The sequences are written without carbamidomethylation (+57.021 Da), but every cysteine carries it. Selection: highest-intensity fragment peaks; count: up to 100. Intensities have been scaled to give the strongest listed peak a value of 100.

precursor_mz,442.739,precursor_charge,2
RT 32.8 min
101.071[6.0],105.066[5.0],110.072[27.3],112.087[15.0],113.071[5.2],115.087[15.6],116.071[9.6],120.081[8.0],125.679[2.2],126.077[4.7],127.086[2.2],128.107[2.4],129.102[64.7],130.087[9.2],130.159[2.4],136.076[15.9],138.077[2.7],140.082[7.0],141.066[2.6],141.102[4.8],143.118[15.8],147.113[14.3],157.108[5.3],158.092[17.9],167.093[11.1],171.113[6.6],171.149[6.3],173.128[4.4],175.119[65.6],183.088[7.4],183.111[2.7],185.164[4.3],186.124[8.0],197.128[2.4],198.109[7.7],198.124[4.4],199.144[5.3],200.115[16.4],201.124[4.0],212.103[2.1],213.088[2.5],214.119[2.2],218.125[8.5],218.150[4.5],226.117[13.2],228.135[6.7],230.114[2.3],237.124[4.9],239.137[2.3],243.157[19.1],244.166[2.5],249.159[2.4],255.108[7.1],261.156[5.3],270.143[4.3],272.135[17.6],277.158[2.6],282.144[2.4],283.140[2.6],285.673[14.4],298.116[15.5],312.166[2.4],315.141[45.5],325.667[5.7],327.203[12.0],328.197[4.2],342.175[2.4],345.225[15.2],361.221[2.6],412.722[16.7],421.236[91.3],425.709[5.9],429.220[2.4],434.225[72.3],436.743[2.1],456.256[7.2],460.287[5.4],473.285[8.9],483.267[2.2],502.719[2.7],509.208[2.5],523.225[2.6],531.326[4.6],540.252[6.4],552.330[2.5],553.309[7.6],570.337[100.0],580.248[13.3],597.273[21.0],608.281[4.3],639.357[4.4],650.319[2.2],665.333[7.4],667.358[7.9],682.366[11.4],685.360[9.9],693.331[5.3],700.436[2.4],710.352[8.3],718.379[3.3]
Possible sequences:
- [Carbamyl]-RPQDGLR [fair]
Neutral mass: 883.463 Da
Assignments: y1 = 175.119, y3 = 345.225, y6 = 685.360, b1 = 200.115, b4 = 540.252, b5 = 597.273, b6 = 710.352, y1-H2O = 157.108, y1-NH3 = 158.092, y3-NH3 = 328.197, y6-H2O = 667.358, b4-NH3 = 523.225, b5-NH3 = 580.248, b6-NH3 = 693.331, a6 = 682.366, prec-NH3(2+) = 434.225, imm. Q = 101.071, imm. R-NH3 = 112.087

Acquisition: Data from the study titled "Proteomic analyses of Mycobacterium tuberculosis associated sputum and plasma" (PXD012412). The study's record names Mycobacterium tuberculosis and Homo sapiens. Recorded for this sample: extract: FASP tryptic digest. Digested with trypsin. Acquisition details: instrument Q Exactive, fragmentation HCD.